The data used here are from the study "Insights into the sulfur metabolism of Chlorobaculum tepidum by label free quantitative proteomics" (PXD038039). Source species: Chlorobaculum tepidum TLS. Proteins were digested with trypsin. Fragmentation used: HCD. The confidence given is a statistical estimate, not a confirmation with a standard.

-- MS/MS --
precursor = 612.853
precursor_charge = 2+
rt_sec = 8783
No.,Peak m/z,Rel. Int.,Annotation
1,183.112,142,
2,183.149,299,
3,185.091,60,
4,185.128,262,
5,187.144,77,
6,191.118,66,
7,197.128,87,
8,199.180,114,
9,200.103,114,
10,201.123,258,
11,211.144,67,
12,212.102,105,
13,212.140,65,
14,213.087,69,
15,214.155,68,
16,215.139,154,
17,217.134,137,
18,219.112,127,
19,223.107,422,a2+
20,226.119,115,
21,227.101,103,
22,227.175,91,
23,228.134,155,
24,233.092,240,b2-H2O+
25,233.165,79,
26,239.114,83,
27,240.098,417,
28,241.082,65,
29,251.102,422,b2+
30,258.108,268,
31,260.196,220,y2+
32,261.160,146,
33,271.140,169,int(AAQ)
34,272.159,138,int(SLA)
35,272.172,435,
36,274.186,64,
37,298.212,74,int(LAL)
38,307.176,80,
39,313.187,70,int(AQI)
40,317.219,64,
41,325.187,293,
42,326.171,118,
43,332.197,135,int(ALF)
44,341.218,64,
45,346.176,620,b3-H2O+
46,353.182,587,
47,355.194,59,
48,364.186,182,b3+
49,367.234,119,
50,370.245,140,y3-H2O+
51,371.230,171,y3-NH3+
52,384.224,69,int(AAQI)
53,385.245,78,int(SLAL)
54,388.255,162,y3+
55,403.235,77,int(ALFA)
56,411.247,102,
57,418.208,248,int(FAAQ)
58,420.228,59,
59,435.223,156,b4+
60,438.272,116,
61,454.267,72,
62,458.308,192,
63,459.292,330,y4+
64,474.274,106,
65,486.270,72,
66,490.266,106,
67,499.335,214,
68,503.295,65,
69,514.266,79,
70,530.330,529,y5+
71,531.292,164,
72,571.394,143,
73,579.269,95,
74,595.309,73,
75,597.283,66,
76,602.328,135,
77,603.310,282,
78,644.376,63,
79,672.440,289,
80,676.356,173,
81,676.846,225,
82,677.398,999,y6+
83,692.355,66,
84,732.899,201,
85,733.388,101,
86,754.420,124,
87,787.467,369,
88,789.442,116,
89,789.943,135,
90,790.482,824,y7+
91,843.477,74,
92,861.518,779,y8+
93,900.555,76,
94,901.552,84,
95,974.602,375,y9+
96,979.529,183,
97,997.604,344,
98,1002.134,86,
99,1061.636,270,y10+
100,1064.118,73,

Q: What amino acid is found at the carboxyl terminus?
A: Lysine, symbol K.

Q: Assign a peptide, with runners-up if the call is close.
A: YSLALFAAQIK [almost certain]

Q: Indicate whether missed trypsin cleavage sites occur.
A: No missed cleavages.

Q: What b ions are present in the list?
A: b2, b3 and b4.

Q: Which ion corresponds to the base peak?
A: m/z 677.398 is due to y6+, that is, the last 6 residues (FAAQIK), charge 1+.